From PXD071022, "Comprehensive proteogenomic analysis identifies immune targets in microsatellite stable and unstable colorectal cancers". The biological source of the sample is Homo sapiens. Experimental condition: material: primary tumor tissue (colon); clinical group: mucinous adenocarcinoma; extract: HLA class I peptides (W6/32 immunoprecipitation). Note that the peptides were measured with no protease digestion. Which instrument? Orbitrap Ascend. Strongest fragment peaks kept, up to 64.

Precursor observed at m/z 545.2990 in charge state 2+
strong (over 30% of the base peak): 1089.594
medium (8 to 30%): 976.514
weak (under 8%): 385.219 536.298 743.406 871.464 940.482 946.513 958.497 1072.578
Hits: {"RLDKTEQSL": "90%"}
Formula: C45H80N14O17
Share of listed intensity explained: 87%
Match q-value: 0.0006
Source protein: Leucine zipper protein 1 (LUZP1, Q86V48)
Residues: 171-179
Observed mass: 1088.583 Da
Peak labels:
- b3, 385.219
- precursor-18^2, 536.298
- b6, 743.406
- b7, 871.464
- b8-18, 940.482
- b8, 958.497
- precursor, 1089.594